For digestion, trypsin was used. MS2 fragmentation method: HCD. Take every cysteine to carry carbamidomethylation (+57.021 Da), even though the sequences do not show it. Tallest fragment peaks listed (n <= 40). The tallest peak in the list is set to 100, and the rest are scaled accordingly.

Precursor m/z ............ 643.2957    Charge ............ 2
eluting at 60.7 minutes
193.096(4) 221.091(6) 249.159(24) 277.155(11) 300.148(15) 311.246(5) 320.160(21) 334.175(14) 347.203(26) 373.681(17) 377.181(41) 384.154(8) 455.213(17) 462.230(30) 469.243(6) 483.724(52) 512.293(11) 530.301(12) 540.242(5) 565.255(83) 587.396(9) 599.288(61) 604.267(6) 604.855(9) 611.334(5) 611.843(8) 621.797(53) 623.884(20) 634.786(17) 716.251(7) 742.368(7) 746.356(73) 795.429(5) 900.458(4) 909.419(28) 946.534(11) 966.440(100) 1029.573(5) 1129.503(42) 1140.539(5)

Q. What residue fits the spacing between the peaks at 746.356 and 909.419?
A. The gap comes to 163.063. The residue that fits is tyrosine (Y), residue mass 163.063.

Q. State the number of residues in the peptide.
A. Residues: 10.

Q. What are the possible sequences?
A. [+43.0058]-LYGYFHDATR
Match confidence: 0.90

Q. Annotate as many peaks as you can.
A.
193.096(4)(internal YG-28) 221.091(6)(internal YG) 249.159(24)(?) 277.155(11)(?) 300.148(15)(y5^2) 311.246(5)(?) 320.160(21)(b2) 334.175(14)(?) 347.203(26)(y3) 373.681(17)(y6^2) 377.181(41)(b3) 384.154(8)(internal YGY) 455.213(17)(y7^2) 462.230(30)(y4) 469.243(6)(?) 483.724(52)(y8^2) 512.293(11)(?) 530.301(12)(?) 540.242(5)(b4) 565.255(83)(y9^2) 587.396(9)(?) 599.288(61)(y5) 604.267(6)(?) 604.855(9)(?) 611.334(5)(?) 611.843(8)(?) 621.797(53)(?) 623.884(20)(?) 634.786(17)(precursor-17^2) 716.251(7)(?) 742.368(7)(?) 746.356(73)(y6) 795.429(5)(?) 900.458(4)(?) 909.419(28)(y7) 946.534(11)(?) 966.440(100)(y8) 1029.573(5)(?) 1129.503(42)(y9) 1140.539(5)(?)

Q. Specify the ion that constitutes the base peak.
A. That peak, m/z 966.440, is y8: the last 8 residues (GYFHDATR), charge 1+.

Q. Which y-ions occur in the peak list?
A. y3, y4, y5, y6, y7, y8 and y9.